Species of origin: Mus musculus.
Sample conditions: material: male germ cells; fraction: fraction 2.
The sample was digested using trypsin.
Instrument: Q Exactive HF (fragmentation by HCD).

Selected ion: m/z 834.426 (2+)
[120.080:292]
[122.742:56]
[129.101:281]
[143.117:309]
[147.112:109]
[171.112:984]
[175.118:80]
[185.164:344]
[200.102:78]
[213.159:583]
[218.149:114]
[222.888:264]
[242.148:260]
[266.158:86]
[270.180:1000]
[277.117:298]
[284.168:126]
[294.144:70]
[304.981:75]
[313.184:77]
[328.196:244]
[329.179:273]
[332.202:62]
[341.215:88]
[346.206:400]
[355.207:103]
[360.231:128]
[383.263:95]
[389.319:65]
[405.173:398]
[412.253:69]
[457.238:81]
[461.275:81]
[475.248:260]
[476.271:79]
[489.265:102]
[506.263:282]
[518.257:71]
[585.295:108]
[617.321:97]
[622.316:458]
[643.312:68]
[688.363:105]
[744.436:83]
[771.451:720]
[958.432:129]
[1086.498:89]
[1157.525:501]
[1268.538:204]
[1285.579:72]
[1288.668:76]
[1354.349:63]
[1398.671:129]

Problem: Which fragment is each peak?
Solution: 129.101 is y1-H2O, 143.117 is a2, 147.112 is y1, 171.112 is b2, 266.158 is y2-H2O, 270.180 is b3, 284.168 is y2, 313.184 is internal-LQA, 341.215 is internal-VLQ, 355.207 is y3, 383.263 is b4, 412.253 is internal-VLQA, 585.295 is y5, 958.432 is y8, 1086.498 is y9, 1157.525 is y10, 1285.579 is y11, 1398.671 is y12

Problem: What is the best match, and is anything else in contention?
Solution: AVVLQAQNQMTEAHK (secure)

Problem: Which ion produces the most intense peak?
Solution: m/z 270.180 corresponds to b3, i.e. the first 3 residues (AVV), charge 1+.

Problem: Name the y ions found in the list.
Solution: y1, y2, y3, y5, y8, y9, y10, y11 and y12.

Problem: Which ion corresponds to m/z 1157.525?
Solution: m/z 1157.525 represents y10, namely the last 10 residues (AQNQMTEAHK), charge 1+.